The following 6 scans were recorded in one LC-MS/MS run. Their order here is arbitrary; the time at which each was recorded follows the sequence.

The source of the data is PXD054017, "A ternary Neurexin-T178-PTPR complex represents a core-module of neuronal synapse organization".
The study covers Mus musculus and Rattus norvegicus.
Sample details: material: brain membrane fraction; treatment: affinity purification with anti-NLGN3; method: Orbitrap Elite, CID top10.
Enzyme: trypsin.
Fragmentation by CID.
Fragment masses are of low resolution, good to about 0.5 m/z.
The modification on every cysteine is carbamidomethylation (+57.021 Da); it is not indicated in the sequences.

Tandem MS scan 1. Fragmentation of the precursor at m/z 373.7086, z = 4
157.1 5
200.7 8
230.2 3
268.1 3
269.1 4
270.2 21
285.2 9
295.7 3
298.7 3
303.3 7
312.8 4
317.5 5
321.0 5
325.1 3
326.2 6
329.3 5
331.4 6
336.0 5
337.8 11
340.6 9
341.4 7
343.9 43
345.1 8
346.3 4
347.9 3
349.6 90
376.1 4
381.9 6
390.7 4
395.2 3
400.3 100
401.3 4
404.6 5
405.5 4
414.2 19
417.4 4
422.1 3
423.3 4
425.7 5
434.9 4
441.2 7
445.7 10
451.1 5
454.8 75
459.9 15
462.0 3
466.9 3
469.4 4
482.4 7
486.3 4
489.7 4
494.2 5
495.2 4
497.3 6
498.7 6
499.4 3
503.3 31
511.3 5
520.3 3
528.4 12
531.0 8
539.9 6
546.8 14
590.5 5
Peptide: RQEPLRQPSPQR (high, 99%)
Assigned peaks: b2 (285.2), y3 (400.3), y3 13C (401.3), b3 (414.2), b7^2+ (454.8), b8^2+ (503.3), b4 (511.3), y9-H2O^2+ (531.0), b9^2+ (546.8)
RT: 18.6 min

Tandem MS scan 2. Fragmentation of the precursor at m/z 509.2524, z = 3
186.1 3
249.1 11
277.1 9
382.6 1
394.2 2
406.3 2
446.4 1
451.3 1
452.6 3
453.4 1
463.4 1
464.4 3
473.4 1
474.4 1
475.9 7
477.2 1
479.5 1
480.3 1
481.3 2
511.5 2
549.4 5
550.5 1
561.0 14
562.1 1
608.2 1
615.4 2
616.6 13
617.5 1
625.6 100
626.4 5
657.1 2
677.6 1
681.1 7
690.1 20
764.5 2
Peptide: FEEVAWSKYNPR (high, 99%)
Assigned peaks: a2 (249.1), b2 (277.1), b3 (406.3), y7^2+ (475.9), y8^2+ (511.5), y4 (549.4), y4 13C (550.5), y9^2+ (561.0), y10-H2O^2+ (616.6), y10^2+ (625.6), y11-H2O^2+ (681.1), y11^2+ (690.1), y6 (764.5)
RT: 44.9 min

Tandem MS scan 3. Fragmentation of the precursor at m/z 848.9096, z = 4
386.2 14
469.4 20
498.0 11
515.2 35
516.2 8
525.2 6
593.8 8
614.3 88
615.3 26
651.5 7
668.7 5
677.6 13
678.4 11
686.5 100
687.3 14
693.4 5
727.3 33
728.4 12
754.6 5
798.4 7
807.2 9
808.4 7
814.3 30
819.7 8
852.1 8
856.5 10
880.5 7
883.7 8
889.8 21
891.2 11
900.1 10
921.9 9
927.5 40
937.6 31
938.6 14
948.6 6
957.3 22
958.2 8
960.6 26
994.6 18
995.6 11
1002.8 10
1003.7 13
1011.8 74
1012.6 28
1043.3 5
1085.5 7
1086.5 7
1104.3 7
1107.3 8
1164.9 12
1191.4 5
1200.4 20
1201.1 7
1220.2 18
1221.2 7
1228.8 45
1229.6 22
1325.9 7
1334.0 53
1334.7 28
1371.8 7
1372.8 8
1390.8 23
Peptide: RPAISPAYSNENAPGSWNGDQDAGPLLVENPR (high, 99%)
Assigned peaks: y3 (386.2), y8^2+ (469.4), y9^2+ (498.0), y4 (515.2), y4 13C (516.2), b5 (525.2), b11^2+ (593.8), y5 (614.3), y5 13C (615.3), b13^2+ (686.5), b7 (693.4), y6 (727.3), y6 13C (728.4), b16^2+ (807.2), b8 (856.5), y16^2+ or b17-H2O^2+ (891.2), b17^2+ (900.1), y8 (937.6), y8 13C (938.6), b18^2+ (957.3), y9 (994.6), y9 13C (995.6), y19^2+ (1011.8), y21^2+ (1104.3), b22^2+ (1164.9), b23^2+ (1200.4), b24^2+ (1228.8), b26^2+ (1334.0), b13 (1371.8)
RT: 54.5 min

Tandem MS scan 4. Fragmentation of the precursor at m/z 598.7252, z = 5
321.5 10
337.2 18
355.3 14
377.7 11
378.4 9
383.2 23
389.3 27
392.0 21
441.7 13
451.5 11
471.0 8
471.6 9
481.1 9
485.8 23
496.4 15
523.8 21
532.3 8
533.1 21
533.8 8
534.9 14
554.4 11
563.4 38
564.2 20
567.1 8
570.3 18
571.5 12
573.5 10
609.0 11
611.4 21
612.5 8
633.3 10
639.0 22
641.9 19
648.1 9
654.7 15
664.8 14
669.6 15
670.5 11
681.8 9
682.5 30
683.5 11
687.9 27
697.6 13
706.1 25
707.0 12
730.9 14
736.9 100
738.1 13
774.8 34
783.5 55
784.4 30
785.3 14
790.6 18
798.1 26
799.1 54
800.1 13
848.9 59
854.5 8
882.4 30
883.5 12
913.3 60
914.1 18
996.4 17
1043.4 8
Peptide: RKTLVALFTDHQWVEPSVVTADLHAR (high, 99%)
Assigned peaks: y3 (383.2), y4 (496.4), b10^2+ (573.5), y5 (611.4), y5 13C (612.5), b11^2+ (641.9), y6 (682.5), y6 13C (683.5), y13^2+ (697.6), b12^2+ (706.1), y20^3+ (774.8), y7 (783.5), y7 13C (784.4), b13^2+ (799.1), b14^2+ (848.9), y15^2+ (854.5), y8 (882.4), y8 13C (883.5), b15^2+ (913.3)
RT: 65.0 min

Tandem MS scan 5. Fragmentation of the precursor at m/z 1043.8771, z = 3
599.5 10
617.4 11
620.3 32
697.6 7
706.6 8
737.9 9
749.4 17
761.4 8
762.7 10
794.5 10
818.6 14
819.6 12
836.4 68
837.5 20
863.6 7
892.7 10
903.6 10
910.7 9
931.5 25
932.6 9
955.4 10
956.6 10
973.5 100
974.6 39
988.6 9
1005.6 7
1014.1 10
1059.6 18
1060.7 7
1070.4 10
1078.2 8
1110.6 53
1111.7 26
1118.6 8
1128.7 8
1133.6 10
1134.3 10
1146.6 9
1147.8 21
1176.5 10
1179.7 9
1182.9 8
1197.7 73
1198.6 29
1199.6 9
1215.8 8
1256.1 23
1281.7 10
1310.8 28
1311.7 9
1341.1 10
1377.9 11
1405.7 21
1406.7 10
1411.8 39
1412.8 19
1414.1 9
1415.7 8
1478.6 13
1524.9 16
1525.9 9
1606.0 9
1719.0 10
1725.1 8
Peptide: RITVFGSGIGASCVSLLTLSHHSEGLFQR (high, 99%)
Assigned peaks: y10^2+ or b5-H2O (599.5), b5 (617.4), y5 (620.3), y12-H2O^2+ (697.6), y12^2+ (706.6), b15-H2O^2+ (737.9), y6 (749.4), b7 (761.4), b16-H2O^2+ or b23^3+ (794.5), b8 (818.6), y7 (836.4), y7 13C (837.5), a9 or y16-H2O^2+ (903.6), b18^2+ (910.7), b9 (931.5), b9 13C (932.6), y8 (973.5), y8 13C (974.6), b10 (988.6), b11 (1059.6), b11 13C (1060.7), b21-H2O^2+ (1070.4), y9 (1110.6), y9 13C (1111.7), a12 (1118.6), b12-H2O (1128.7), b12 (1146.6), b22^2+ or y21-H2O^2+ (1147.8), y10 (1197.7), y10 13C (1198.6), y11 (1310.8), y11 13C (1311.7), b14 (1405.7), b14 13C (1406.7), y12 (1411.8), y12 13C (1412.8), y13 (1524.9), y13 13C (1525.9), b16 (1606.0), b17 (1719.0), y15 (1725.1)
RT: 67.5 min

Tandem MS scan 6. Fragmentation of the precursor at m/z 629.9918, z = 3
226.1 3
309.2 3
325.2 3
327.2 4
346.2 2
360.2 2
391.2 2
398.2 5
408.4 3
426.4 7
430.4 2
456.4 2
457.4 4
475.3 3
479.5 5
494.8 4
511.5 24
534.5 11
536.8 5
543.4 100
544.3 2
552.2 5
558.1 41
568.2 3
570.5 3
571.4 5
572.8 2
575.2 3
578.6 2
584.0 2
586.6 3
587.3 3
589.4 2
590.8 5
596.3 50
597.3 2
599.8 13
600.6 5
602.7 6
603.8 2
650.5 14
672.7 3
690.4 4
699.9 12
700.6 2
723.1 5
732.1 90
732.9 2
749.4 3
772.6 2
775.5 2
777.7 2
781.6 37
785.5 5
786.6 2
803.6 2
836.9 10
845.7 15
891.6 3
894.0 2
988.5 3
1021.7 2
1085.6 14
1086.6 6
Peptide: TPQVYTIPPPREQM(ox)SK (high, 99%)
Assigned peaks: b3-H2O (309.2), b3 (327.2), b4 (426.4), y8^2+ (494.8), y9-H2O^2+ (534.5), y9^2+ (543.4), y14-H2O^3+ (558.1), b5 (589.4), y15^3+ (596.3), y10^2+ (599.8), y11^2+ (650.5), y12^2+ (732.1), y13^2+ (781.6), b7 (803.6), y14^2+ (845.7), y8 (988.5), y9 (1085.6), y9 13C (1086.6)
RT: 35.7 min